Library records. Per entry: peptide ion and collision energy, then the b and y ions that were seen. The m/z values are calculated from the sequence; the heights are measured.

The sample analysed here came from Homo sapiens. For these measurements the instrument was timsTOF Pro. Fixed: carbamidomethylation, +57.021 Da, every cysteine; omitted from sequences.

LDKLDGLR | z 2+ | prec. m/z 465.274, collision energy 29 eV
288.203 73 y2
345.224 96 y3
357.213 48 b3
460.251 51 y4
470.297 70 b4
573.336 69 y5
642.346 37 b6
701.430 53 y6
816.457 100 y7

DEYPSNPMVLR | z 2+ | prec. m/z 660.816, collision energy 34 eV
245.077 65 b2
615.365 60 y5
729.408 60 y6
816.440 57 y7
913.492 100 y8
1076.556 52 y9

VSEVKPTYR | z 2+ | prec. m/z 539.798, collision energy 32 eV
316.150 45 b3
439.230 12 y3
536.283 100 y4
664.378 30 y5
763.446 8 y6
892.489 18 y7
979.521 20 y8

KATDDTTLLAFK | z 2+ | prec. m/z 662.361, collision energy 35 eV
294.181 81 y2
365.218 79 y3
478.302 59 y4
531.241 65 b5
591.386 100 y5
632.289 49 b6
692.434 63 y6
733.336 66 b7
793.482 61 y7
846.420 67 b8
908.509 47 y8
959.504 33 b9
1023.536 71 y9
1030.542 71 b10
1124.583 46 y10
1177.610 46 b11
1195.620 44 y11